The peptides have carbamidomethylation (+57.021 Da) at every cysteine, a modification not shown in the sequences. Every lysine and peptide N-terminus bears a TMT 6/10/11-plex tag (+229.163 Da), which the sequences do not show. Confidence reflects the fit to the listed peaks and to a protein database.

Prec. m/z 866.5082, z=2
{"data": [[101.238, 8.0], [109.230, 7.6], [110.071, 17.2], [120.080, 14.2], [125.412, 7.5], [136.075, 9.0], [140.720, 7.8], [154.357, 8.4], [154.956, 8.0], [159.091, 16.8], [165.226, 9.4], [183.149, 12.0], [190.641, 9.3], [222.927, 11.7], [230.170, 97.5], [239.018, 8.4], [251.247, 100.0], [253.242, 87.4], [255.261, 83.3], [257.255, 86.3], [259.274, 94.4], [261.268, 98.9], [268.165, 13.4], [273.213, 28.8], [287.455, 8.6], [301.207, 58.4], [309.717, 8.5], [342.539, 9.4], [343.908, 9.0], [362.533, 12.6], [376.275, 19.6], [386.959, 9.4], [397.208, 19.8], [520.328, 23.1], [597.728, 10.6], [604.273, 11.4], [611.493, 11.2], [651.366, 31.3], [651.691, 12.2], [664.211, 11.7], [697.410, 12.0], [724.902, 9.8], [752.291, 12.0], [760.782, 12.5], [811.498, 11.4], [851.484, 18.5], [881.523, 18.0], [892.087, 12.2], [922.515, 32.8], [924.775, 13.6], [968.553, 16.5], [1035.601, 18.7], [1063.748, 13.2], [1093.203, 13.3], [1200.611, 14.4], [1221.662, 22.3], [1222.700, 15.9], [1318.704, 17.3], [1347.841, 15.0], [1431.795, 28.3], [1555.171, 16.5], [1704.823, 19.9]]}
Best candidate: APIGELASIMGSK - almost certain, 99%
Precursor mass error: +0.7 ppm; Share of listed intensity explained: 31%; Bond coverage: 9 of 12; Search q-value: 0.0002; Residues whose order the peaks leave open: P2-I3, G4-E5, G11-S12
Fragment ions: [(376.275, "y1"), (520.328, "y3"), (651.366, "y4"), (851.484, "y6"), (922.515, "y7"), (1035.601, "y8"), (1221.662, "y10"), (1431.795, "y12"), (301.207, "b1"), (697.410, "b5"), (881.523, "b7"), (968.553, "b8"), (273.213, "a1"), (268.165, "internal PIG"), (397.208, "internal PIGE"), (230.170, "tag ion")]

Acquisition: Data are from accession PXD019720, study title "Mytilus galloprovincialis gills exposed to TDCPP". Sample species: Mytilus galloprovincialis. Conditions of this sample: run type: fraction series; material: gills; mixed conditions: control, solvent control (acetone) and TDCPP 10 µg/L at 7 and 28 days; extract: high pH reversed-phase peptide fraction; fraction: fraction 7. The digestion used trypsin. The mass spectrometer was LTQ Orbitrap Elite.